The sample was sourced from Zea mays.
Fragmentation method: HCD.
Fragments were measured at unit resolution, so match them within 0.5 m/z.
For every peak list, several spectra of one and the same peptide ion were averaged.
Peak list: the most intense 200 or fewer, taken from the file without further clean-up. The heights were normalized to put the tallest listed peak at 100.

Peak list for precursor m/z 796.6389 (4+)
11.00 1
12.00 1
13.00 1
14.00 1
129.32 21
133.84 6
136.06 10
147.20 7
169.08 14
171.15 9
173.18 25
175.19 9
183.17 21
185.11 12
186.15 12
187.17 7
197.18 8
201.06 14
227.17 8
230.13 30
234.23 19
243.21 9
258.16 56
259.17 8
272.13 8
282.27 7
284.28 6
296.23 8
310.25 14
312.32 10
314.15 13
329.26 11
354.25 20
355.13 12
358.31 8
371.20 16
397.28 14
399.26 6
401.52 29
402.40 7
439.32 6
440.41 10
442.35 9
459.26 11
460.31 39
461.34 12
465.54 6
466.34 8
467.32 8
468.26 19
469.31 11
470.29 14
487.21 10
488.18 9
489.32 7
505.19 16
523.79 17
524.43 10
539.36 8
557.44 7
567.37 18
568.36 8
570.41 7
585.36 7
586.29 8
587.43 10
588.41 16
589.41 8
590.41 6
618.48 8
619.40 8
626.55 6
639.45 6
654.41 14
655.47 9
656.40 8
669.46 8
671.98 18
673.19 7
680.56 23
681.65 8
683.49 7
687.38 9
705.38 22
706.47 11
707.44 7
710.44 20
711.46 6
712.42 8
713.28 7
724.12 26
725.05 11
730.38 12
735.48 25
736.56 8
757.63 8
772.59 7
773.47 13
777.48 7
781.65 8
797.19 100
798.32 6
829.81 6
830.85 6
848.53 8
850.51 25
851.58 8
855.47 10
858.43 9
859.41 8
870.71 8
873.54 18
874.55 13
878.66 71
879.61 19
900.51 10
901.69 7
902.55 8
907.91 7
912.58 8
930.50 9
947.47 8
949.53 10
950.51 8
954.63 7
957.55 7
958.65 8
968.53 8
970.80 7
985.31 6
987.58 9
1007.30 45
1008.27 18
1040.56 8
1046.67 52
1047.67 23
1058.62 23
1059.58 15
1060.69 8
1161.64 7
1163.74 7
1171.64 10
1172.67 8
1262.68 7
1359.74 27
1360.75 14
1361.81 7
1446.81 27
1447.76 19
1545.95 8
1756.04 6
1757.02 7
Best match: TVQC[Carbamidomethyl]TDPAGQLPC[Carbamidomethyl]PLVSPTDPVDFKPESK - high, 99%
Calculated monoisotopic mass: 3182.5264 Da | Matched intensity: 41% | Cleavages seen: 21 of 28 | Stretches of unproven order: T1-Q3, C4-D6, P7-A8, P14-L15, P26-E27
Matched peaks: {"878.66": "y16^2", "1046.67": "y9", "1007.30": "y18^2", "460.31": "y4", "1359.74": "y12", "1446.81": "y13", "724.12": "y13^2", "735.48": "y6", "173.18": "a2", "850.51": "y7", "680.56": "y12^2", "1047.67": "y9 13C", "1058.62": "b10", "705.38": "b6", "183.17": "b2-H2O", "234.23": "y2", "1447.76": "y13 13C", "873.54": "b8", "588.41": "y5", "1059.58": "b10 13C", "1360.75": "y12 13C", "773.47": "y14^2", "874.55": "b8 13C", "706.47": "b6 13C", "329.26": "b3", "949.53": "y8", "855.47": "b8-H2O", "1171.64": "b11", "930.50": "b9", "687.38": "b6-H2O", "442.35": "y4-H2O", "586.29": "y16^3 or b11^2", "1040.56": "b10-H2O", "589.41": "y5 13C", "1545.95": "y14", "950.51": "y8 13C", "736.56": "y6 13C", "851.58": "y7 13C", "1172.67": "b11 13C", "958.65": "y17^2", "1757.02": "y16 13C", "1262.68": "y11", "570.41": "y5-H2O", "1161.64": "y10", "147.20": "y1", "1756.04": "y16"}